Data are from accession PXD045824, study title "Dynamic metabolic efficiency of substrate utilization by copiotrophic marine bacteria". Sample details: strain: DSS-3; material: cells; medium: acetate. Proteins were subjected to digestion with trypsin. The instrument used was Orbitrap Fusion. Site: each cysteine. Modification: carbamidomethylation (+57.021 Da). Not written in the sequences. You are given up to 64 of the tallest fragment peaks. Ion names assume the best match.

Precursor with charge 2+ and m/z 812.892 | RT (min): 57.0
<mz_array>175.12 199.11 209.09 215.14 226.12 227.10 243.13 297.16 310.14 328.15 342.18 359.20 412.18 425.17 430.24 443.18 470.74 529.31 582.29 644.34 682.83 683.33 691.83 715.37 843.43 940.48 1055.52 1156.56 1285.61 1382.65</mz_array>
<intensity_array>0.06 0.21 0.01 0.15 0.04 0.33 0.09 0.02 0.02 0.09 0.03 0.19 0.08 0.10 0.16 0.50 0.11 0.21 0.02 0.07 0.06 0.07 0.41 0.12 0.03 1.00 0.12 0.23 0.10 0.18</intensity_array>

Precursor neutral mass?
Neutral mass: 1623.769 Da; formula: (m/z − 1.00728) × 2.

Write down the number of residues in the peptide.
15 residues.

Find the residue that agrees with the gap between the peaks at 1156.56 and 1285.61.
The difference is 129.05, which corresponds to glutamate (E), residue mass 129.04.

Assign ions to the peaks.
{"175.12": "y1", "359.20": "y3", "430.24": "y4", "529.31": "y5", "644.34": "y6", "715.37": "y7", "843.43": "y8", "940.48": "y9", "470.74": "y9^2", "1055.52": "y10", "1156.56": "y11", "1285.61": "y12", "1382.65": "y13", "691.83": "y13^2", "243.13": "b2", "342.18": "y3-17", "682.83": "y13-18^2", "683.33": "y13-17^2", "215.14": "a2", "199.11": "internal-EP-28", "209.09": "internal-EP-18", "226.12": "internal-PQ", "227.10": "internal-EP", "297.16": "internal-PQA", "310.14": "internal-PET-18", "328.15": "internal-PET", "412.18": "internal-DPQA", "443.18": "internal-PETD", "582.29": "internal-PQADVA"}

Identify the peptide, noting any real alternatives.
IEPETDPQADVAPSR
Probability: 0.99

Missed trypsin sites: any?
No missed cleavages.

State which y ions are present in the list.
y1, y3, y4, y5, y6, y7, y8, y9, y10, y11, y12 and y13.

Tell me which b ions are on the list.
b2.

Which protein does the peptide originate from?
TonB domain protein, putative (SPO3110, Q5LNU3, Ruegeria pomeroyi), residues 193 to 207.